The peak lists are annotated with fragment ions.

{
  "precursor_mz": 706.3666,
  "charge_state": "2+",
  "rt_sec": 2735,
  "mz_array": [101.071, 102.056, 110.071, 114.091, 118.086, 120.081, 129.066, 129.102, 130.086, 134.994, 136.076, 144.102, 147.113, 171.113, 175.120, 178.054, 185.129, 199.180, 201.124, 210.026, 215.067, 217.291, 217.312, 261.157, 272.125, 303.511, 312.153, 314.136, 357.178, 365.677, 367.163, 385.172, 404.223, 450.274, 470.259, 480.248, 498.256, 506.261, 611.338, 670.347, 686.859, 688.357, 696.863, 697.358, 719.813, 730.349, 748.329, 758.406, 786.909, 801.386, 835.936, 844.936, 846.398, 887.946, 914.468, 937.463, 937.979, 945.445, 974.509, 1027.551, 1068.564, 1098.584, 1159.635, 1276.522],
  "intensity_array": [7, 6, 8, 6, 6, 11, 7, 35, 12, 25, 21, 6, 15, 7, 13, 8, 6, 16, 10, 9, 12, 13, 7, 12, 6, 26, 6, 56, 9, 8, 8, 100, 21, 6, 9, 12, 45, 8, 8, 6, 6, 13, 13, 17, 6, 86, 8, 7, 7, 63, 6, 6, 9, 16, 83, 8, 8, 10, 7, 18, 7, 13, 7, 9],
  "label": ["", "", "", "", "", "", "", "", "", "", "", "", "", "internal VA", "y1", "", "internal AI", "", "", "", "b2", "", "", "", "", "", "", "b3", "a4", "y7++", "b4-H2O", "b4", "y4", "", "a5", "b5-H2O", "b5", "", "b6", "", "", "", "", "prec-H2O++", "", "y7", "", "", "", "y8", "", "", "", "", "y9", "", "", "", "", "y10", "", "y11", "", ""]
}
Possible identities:
1. (+42.01)-GDVAILAPNDGTAR (prob. 0.85)
Modifications: acetylation on the N-terminus; Calculated monoisotopic mass: 1410.7103 Da; Explained intensity: 57%; Bonds covered: 8 of 13; Precursor neutral mass: 1410.719 Da; Order taken from the database: G1-D2, P8-D10, G11-A13

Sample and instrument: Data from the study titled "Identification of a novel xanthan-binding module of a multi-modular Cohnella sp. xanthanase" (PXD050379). Biological source: Cohnella sp. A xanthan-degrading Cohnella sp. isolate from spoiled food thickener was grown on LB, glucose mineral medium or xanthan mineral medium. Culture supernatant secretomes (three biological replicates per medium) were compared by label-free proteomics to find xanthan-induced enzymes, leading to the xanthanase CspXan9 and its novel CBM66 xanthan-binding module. The digest was prepared with trypsin. Spectra were acquired by HCD fragmentation; the instrument was Q Exactive HF.